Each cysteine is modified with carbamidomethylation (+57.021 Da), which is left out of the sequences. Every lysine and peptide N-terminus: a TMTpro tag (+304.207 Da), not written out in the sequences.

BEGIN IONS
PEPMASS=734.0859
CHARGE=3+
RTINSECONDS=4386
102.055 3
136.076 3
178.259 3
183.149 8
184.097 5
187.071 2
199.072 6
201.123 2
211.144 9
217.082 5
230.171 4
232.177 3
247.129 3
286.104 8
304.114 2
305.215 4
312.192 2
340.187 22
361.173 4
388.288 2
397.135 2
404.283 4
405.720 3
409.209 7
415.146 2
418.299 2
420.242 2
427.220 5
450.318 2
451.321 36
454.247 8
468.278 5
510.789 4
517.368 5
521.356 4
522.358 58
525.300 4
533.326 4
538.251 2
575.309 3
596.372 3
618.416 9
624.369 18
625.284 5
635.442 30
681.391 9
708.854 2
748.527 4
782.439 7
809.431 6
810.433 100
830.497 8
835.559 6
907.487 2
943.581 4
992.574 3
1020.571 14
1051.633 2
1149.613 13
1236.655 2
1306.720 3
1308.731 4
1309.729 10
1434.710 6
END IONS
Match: YGVGEPLESESLIAK (high, 99%)
Formula: C87[13C]14H164N18[15N]4O31
Calculated monoisotopic mass: 2199.2284 Da
Error: +3.4 ppm
Protein: Titin (Ttn, A2ASS6)
Location: 24506-24520
Taxon: Mus musculus
Precursor neutral mass: 2199.236 Da
Order taken from the database: none
Annotation:
* 810.433 = b5+
* 522.358 = y2+
* 451.321 = y1+
* 635.442 = y3+
* 340.187 = EPL internal
* 624.369 = b3+
* 1020.571 = b7+
* 1149.613 = b8+
* 211.144 = PL internal
* 681.391 = b4+
* 618.416 = y3-NH3+
* 286.104 = SES-H2O internal
* 183.149 = PL-CO internal
* 782.439 = a5+
* 199.072 = ES-H2O internal
* 835.559 = y5+
* 1434.710 = b11-H2O+
* 468.278 = b1+
* 217.082 = ES internal
* 427.220 = PLES internal
* 748.527 = y4+
* 525.300 = b2+
* 305.215 = tag ion
* 136.076 = imm. Y
* 992.574 = a7+
* 596.372 = a3+
* 102.055 = imm. E
* 187.071 = GE internal
* 907.487 = b6+
* 1051.633 = y7+
* 1236.655 = b9+
* 304.114 = SES internal
* 201.123 = SL internal

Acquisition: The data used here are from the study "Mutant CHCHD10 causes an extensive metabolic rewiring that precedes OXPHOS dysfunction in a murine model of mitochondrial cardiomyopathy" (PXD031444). Source species: Mus musculus. The sample: material: heart. Protease: trypsin. Fragmentation by HCD; spectra measured on Orbitrap Fusion Lumos.